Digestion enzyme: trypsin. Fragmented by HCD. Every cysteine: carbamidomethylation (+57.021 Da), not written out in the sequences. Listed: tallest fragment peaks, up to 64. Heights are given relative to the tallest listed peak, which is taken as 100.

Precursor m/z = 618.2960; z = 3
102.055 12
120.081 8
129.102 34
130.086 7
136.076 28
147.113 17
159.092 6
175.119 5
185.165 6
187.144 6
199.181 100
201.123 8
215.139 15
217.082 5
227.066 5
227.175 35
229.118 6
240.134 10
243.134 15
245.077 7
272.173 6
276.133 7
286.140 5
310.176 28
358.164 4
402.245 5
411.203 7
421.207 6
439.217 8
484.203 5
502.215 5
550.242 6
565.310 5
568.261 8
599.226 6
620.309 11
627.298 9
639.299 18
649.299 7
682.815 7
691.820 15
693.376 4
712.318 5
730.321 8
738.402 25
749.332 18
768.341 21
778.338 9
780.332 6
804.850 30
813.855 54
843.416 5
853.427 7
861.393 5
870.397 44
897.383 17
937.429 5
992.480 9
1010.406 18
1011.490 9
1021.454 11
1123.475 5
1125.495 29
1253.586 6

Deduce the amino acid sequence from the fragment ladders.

Converting the precursor at m/z 618.2960 (3+) to neutral mass gives 1851.866 Da.

Start at 19.018 (water plus a proton) and follow the y series from the C-terminus:
y1 147.113: +128.095 = K
y2 310.176: +163.063 = Y
y3 439.217: +129.041 = E
y4 568.261: +129.044 = E
y5 639.299: +71.038 = A
y6 768.341: +129.042 = E
y7 897.383: +129.042 = E
y9 1125.495: +228.112 = a gap that may be D + L/I, or E + V, or M + P (this step gives no order)
y10 1253.586: +128.091 = K
Step from the last y ion to MH+: 599.29 = a stretch of undetermined residues

Starting from a proton (1.007), the b series reads from the N-terminus:
b2 227.175: +226.168 = tentatively L/I + L/I
b 843.416: +616.241 = a stretch of undetermined residues

Given the precursor mass, the b ion at 227.175 and the y ion at 1253.586 break bonds that are 373.12 apart: a stretch of undetermined residues
Given the precursor mass, the b ion at 843.416 and the y ion at 1125.495 break bonds that are 115.03 apart: D
Given the precursor mass, the b ion at 843.416 and the y ion at 897.383 break bonds that are 113.08 apart: L/I

These steps get as far as <226.168><373.12>KDLEEAEEYK, leaving the gaps open. L stands for leucine or isoleucine, which have the same mass.

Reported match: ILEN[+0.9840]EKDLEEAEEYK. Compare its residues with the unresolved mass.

The gap of 226.168 is IL, calculated 226.168.
The gap of 373.12 is EN[+0.9840]E, calculated 373.112.
Calculated mass 1851.863 Da; observed 1851.866 Da.

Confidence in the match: 99%
Marked peaks:
102.055 imm E
129.102 y1-H2O
130.086 y1-NH3
136.076 imm Y
147.113 y1
199.181 a2
201.123 int DL-CO
215.139 int LE-CO
217.082 int EN[+0.9840]-CO
227.066 int EN[+0.9840]-H2O
227.175 b2
229.118 int DL
243.134 int LE
245.077 int EN[+0.9840]
310.176 y2
358.164 int LEN[+0.9840]
421.207 y3-H2O
439.217 y3
502.215 int EN[+0.9840]EK
568.261 y4
627.298 y10++
639.299 y5
682.815 y11-H2O++
691.820 y11++
749.332 y12++
768.341 y6
804.850 y13-H2O++
813.855 y13++
843.416 b7
861.393 y14-H2O++
870.397 y14++
897.383 y7
1125.495 y9
1253.586 y10